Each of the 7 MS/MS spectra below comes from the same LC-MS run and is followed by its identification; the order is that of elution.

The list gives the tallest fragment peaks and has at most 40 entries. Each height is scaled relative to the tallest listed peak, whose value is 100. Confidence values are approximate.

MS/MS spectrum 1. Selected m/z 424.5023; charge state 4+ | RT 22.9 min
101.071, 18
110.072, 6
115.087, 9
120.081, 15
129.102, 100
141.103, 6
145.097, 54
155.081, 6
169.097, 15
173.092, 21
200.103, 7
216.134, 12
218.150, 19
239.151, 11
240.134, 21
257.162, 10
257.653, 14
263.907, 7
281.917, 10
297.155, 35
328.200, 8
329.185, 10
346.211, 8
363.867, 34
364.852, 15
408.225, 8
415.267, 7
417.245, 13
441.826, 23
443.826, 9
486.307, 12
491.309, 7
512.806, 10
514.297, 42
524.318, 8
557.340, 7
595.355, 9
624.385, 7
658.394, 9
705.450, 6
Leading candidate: TAASKKAPAQKVPAQKA
Estimated confidence: 0.90
Mass error: -2.2 ppm
Bonds covered: 6 of 16
Protein: Large ribosomal subunit protein eL14 (RPL14, P50914)
Position in protein: 167-183
Stretches of unproven order: T1-A2, A3-A7, P8-V12, K16-A17
Fragment assignments: 145.097 a2; 514.297 y5; 297.155 int PAQ; 240.134 int APA; 173.092 b2; 218.150 y2; 101.071 immonium Q; 257.653 y5(2+); 417.245 y4; 216.134 a3; 329.185 y3-NH3; 658.394 b7; 328.200 y3-H2O; 346.211 y3; 524.318 int PAQKV; 415.267 int ASKK; 155.081 b2-H2O

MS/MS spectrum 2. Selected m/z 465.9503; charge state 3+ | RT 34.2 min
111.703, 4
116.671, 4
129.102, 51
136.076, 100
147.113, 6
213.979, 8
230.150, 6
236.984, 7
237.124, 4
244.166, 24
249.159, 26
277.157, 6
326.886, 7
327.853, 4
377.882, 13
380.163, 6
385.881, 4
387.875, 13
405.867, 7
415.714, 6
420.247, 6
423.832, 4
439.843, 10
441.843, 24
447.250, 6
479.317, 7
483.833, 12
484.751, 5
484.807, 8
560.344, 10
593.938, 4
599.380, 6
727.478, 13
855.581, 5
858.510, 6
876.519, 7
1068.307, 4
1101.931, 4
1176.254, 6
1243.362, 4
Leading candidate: YLYTKKVGKAPK
Estimated confidence: 0.99
Mass error: +0.4 ppm
Bonds covered: 6 of 11
Protein: Large ribosomal subunit protein eL34 (RPL34, P49207)
Position in protein: 32-43
Stretches of unproven order: Y1-L2, Y3-T4, V7-A10
Fragment assignments: 136.076 immonium Y; 129.102 y1-H2O; 249.159 a2; 244.166 y2; 727.478 y7; 560.344 y10(2+); 599.380 y6; 147.113 y1; 230.150 int TK; 277.157 b2; 855.581 y8

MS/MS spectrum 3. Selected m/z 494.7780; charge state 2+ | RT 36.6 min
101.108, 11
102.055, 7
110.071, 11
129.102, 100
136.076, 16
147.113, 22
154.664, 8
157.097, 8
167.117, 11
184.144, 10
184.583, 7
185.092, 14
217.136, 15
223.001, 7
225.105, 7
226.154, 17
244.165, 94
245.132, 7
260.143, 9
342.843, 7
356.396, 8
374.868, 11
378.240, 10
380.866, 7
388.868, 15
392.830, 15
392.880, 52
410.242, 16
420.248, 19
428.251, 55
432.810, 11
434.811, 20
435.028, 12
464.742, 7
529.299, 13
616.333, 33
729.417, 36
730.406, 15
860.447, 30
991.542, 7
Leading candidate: KMISTPSPK
Estimated confidence: 0.99
Mass error: -0.9 ppm
Bonds covered: 6 of 8
Protein: Nuclear cap-binding protein subunit 3 (NCBP3, Q53F19)
Position in protein: 409-417
Stretches of unproven order: K1-M2, P6-S7
Fragment assignments: 129.102 y1-H2O; 244.165 y2; 428.251 y4; 729.417 y7; 616.333 y6; 147.113 y1; 226.154 y2-H2O; 410.242 y4-H2O; 217.136 int MI-CO; 185.092 int PS; 529.299 y5; 101.108 a1; 260.143 b2; 157.097 int PS-CO; 245.132 int MI

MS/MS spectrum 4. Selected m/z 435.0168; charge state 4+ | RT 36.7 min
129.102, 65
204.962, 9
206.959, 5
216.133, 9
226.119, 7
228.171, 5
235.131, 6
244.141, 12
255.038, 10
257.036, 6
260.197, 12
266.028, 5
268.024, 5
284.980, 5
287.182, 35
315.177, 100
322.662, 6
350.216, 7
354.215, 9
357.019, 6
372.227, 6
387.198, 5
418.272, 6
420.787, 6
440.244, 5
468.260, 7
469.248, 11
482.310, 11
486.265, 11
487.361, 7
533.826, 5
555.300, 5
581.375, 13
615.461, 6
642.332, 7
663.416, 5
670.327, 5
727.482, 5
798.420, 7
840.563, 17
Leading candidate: RSAPGGGSKVPQKKVKL
Estimated confidence: 0.99
Mass error: -2.3 ppm
Bonds covered: 10 of 16
Protein: Nucleophosmin (NPM1, P06748)
Position in protein: 142-158
Stretches of unproven order: R1-S2, G6-S8, P11-Q12, K14-V15, K16-L17
Fragment assignments: 315.177 b3; 287.182 a3; 840.563 y7; 581.375 int PQKKV; 260.197 y2; 244.141 b2; 469.248 b5; 482.310 int PQKK; 216.133 int SK; 354.215 int PQK; 798.420 b9; 487.361 y4; 226.119 int PQ; 642.332 a8; 420.787 y7(2+); 615.461 y5; 235.131 b5(2+); 663.416 y13(2+); 228.171 int KV; 440.244 b10-H2O(2+); 670.327 b8

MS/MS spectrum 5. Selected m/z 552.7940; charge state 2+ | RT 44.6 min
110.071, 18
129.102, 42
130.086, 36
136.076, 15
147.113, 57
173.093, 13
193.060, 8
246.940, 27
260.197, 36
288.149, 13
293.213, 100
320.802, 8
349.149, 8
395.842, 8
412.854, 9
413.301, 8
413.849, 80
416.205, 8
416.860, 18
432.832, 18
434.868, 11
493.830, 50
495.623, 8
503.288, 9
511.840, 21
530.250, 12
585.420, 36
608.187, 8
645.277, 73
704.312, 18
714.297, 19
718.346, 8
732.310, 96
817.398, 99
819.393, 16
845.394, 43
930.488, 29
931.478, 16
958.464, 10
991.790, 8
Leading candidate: RMQNDSILK
Estimated confidence: 0.99
Mass error: -2.1 ppm
Bonds covered: 7 of 8
Protein: Torsin-1A-interacting protein 1 (TOR1AIP1, Q5JTV8)
Position in protein: 300-308
Stretches of unproven order: R1-M2
Fragment assignments: 817.398 a7; 732.310 b6; 645.277 b5; 147.113 y1; 845.394 b7; 129.102 y1-H2O; 260.197 y2; 130.086 y1-NH3; 714.297 b6-H2O; 704.312 a6; 288.149 b2; 530.250 b4; 416.205 b3

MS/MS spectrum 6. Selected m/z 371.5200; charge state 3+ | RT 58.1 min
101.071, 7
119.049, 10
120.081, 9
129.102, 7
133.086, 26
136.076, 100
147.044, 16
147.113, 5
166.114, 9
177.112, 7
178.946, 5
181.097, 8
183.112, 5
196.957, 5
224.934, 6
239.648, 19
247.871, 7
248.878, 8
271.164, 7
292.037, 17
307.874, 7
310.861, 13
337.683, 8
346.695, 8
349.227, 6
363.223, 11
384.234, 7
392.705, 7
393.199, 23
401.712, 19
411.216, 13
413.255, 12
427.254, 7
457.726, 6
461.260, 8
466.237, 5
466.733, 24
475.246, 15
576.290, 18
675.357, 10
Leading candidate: YQEVDRRF
Estimated confidence: 0.99
Mass error: -2.6 ppm
Bonds covered: 4 of 7
Protein: YTH domain-containing protein 1 (YTHDC1, Q96MU7)
Position in protein: 569-576
Stretches of unproven order: V4-D5, R6-F8
Fragment assignments: 136.076 immonium Y; 466.733 y7-NH3(2+); 239.648 y3(2+); 576.290 y4-NH3; 475.246 y7(2+); 411.216 y6(2+); 675.357 y5-NH3; 120.081 immonium F; 346.695 y5(2+); 461.260 y3-NH3; 101.071 immonium Q; 466.237 y7-H2O(2+)

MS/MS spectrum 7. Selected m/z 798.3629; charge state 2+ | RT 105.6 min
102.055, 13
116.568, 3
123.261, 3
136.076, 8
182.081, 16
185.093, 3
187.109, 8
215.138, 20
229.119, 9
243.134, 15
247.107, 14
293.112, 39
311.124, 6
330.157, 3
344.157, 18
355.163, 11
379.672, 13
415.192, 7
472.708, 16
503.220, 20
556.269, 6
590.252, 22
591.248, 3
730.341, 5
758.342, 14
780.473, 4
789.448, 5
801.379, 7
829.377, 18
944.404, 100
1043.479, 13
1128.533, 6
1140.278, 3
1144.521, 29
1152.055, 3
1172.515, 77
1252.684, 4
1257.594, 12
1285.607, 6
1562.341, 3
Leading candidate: SRGSDSPAADVEIEY
Estimated confidence: 0.99
Mass error: +0.1 ppm
Bonds covered: 10 of 14
Protein: Splicing factor 3B subunit 2 (SF3B2, Q13435)
Position in protein: 357-371
Stretches of unproven order: S1-D5
Fragment assignments: 944.404 b10; 1172.515 b12; 293.112 y2-H2O; 1144.521 a12; 590.252 b6; 503.220 b5; 215.138 int EI-CO; 344.157 b7(2+); 829.377 b9; 182.081 y1; 472.708 b10(2+); 243.134 int EI; 758.342 b8; 1043.479 b11; 379.672 b8(2+); 102.055 immonium E; 355.163 int PAAD; 229.119 int VE; 136.076 immonium Y; 415.192 b9(2+); 801.379 a9; 311.124 y2; 1285.607 b13; 185.093 int SP

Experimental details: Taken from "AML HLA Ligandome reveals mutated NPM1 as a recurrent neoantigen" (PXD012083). The sample under study is from Homo sapiens. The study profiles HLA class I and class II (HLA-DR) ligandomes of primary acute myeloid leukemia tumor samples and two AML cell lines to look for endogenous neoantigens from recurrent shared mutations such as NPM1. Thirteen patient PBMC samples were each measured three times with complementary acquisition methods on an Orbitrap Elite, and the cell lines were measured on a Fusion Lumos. Experimental condition: material: peripheral blood mononuclear cells; clinical group: acute myeloid leukemia; extract: HLA-bound peptides (immunoprecipitation). Digestion: none; peptides measured without protease treatment. Frag. method: HCD.